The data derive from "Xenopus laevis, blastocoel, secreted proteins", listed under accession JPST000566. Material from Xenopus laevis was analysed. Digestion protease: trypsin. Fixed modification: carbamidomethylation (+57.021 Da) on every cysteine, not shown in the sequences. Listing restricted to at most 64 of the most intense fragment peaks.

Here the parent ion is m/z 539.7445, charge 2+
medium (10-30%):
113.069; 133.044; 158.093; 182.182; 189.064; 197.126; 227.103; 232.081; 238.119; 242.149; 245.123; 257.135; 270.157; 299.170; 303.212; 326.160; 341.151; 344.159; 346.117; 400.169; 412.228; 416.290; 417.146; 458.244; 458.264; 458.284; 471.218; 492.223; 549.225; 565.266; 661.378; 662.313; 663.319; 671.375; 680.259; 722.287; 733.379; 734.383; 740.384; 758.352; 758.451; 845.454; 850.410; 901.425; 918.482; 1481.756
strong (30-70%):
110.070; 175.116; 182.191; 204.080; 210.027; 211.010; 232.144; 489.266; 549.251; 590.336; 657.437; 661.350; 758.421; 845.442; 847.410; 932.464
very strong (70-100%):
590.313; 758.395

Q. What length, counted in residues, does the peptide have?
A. Length: 10 residues.

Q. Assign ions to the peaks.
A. {"y1 +R": 175.116, "y2 +G": 232.144, "y4 +ME": 492.223, "y5 +G": 549.251, "y6 +L": 662.313, "y7 +A": 733.379, "y8 +N": 847.410, "y9 +A": 918.482, "b2 +CA": 232.081, "b3 +N": 346.117, "b4 +A": 417.146, "y1-NH3": 158.093, "y3-NH3": 344.159, "y9-NH3": 901.425, "a1": 133.044, "a2": 204.080, "internal ALG": 242.149, "internal NAL": 299.170}

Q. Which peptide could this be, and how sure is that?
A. CANALGMEGR, 0.99

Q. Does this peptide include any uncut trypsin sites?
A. Zero missed sites.

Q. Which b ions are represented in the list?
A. b2, b3 and b4.

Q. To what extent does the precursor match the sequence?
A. The theoretical m/z is 539.7421, which gives an error of +4.5 ppm.